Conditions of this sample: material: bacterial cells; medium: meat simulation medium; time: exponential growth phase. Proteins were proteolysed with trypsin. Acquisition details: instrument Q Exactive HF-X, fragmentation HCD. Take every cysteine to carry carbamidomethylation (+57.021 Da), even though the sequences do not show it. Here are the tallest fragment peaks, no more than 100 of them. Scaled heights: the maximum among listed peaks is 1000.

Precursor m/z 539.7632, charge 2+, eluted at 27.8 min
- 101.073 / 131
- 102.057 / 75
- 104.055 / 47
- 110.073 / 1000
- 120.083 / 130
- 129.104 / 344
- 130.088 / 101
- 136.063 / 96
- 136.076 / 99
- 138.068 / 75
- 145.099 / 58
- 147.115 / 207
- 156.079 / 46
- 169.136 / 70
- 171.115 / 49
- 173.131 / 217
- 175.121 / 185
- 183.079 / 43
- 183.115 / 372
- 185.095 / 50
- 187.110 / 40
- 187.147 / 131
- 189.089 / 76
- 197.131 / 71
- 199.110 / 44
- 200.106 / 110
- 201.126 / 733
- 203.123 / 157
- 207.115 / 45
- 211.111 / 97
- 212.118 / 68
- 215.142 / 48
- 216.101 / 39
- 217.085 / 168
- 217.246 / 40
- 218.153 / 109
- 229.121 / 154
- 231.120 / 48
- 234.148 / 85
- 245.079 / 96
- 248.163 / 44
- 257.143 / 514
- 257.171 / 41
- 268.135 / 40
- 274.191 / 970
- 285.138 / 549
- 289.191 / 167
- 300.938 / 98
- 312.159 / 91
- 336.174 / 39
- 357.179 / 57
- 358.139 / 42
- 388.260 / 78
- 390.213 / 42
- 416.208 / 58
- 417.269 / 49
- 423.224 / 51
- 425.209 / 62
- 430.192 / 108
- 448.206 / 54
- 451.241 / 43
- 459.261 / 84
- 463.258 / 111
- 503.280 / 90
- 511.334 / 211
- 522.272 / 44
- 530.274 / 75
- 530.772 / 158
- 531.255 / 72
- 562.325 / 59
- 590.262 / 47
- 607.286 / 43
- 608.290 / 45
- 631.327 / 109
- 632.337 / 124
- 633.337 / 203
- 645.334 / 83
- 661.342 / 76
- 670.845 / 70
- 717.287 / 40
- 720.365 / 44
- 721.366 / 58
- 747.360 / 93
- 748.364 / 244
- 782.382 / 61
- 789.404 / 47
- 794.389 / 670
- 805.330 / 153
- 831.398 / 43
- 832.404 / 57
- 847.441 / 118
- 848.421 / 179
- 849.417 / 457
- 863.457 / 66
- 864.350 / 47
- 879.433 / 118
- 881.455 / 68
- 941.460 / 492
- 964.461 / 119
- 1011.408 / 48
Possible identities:
1. HFYQNDVR (prob. 98%)
Mods: none; Elemental formula: C48H67N15O14; Backbone bonds with an ion: 5 of 7; Observed mass: 1077.512 Da
Peaks accounted for:
175.121 y1
274.191 y2
631.327 y5
794.389 y6
941.460 y7
285.138 b2
448.206 b3
805.330 b6
430.192 b3-H2O
257.143 a2
531.255 p-NH3 2+
358.139 int QND
101.073 imm Q
110.073 imm H
120.083 imm F
136.076 imm Y
Likely co-fragmented peptide: EVTDEDVAAK (2+), giving y1 147.115, y2 218.153, b2 229.121, y3 289.191, y4 388.260, y6 632.337, y7 747.360